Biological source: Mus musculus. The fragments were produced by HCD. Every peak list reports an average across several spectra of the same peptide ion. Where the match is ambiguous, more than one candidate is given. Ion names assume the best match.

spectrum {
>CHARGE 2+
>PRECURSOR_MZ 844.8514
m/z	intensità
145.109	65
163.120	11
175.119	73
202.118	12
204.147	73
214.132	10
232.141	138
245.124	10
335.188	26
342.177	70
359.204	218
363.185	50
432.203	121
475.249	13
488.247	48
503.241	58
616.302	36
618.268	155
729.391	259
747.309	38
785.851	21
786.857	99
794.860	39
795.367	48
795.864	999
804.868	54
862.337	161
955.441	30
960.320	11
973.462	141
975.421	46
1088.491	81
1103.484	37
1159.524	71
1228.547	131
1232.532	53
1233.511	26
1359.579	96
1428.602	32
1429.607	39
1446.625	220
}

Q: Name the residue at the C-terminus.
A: R (arginine).

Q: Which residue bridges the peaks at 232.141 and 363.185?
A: Gap 131.044: methionine (M), residue mass 131.040.

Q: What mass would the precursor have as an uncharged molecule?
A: Applying (m/z − 1.00728) × 2 yields 1687.688 Da.

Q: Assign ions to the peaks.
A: 175.119 [y1 +R], 359.204 [y3 +PS], 488.247 [y4 +E], 616.302 [y5 +Q], 729.391 [y6 +L], 973.462 [y8 +ED], 1088.491 [y9 +D], 1159.524 [y10 +A], 232.141 [b1 +[iTRAQ4plex]-S], 363.185 [b2 +M], 960.320 [b7], 245.124 [y2-NH3], 342.177 [y3-NH3], 955.441 [y8-H2O], 1228.547 [y11-H3PO4], 1359.579 [y12-H3PO4], 432.203 [b3-H3PO4], 503.241 [b4-H3PO4], 618.268 [b5-H3PO4], 747.309 [b6-H3PO4], 862.337 [b7-H3PO4], 975.421 [b8-H3PO4], 1103.484 [b9-H3PO4], 1232.532 [b10-H3PO4], 204.147 [a1], 335.188 [a2], 795.864 [prec-H3PO4++], 145.109 [cleaved tag]

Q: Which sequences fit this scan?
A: [iTRAQ4plex]-SMS[Phospho]ADEDLQEPSR [0.99]

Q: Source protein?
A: Negative elongation factor E (Nelfe, P19426), residues 113 to 125.